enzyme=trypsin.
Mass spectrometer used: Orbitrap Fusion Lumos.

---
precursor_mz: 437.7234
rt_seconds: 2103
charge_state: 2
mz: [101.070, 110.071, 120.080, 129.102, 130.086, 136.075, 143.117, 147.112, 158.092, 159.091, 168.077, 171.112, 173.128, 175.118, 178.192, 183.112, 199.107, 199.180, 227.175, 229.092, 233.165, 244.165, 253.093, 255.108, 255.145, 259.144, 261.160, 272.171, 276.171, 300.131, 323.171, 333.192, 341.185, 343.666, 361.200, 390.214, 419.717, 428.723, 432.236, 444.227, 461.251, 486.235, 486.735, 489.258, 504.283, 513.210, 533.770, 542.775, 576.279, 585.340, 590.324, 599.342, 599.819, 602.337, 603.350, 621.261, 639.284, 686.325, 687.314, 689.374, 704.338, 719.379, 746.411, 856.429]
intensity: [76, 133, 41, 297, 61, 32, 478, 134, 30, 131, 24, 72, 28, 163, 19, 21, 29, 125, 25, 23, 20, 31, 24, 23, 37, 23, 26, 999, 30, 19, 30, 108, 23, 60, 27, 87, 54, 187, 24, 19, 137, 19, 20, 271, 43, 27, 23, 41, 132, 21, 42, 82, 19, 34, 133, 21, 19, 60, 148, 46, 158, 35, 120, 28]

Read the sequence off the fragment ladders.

Precursor neutral mass is 873.432 Da (m/z 437.7234, charge state 2+).

The y ions, taken from the C-terminus, build up from water plus a proton (19.018):
y1 147.112: +128.094 = K
y2 333.192: +186.080 = W
y3 390.214: +57.022 = G
y4 461.251: +71.037 = A
y5 576.279: +115.028 = D
y6 704.338: +128.059 = Q
Difference between MH+ and the last y ion: 170.10 = tentatively A + V, or G + L/I, order unknown

Combined: [170.10]QDAGWK. These steps give only the mass of each gap.

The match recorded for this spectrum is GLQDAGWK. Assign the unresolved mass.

- GL: calculated 170.106, observed 170.10
Total: 873.434 Da calculated, 873.432 Da from the precursor.

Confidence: firm
Labelled peaks: 147.112 y_1, 333.192 y_2, 390.214 y_3, 461.251 y_4, 576.279 y_5, 704.338 y_6, 171.112 b_2, 129.102 y_1-H2O, 130.086 y_1-NH3, 444.227 y_4-NH3, 686.325 y_6-H2O, 687.314 y_6-NH3, 343.666 y_6-H2O++, 143.117 a_2, 428.723 precursor-H2O++, 101.070 Imm-Q, 159.091 Imm-W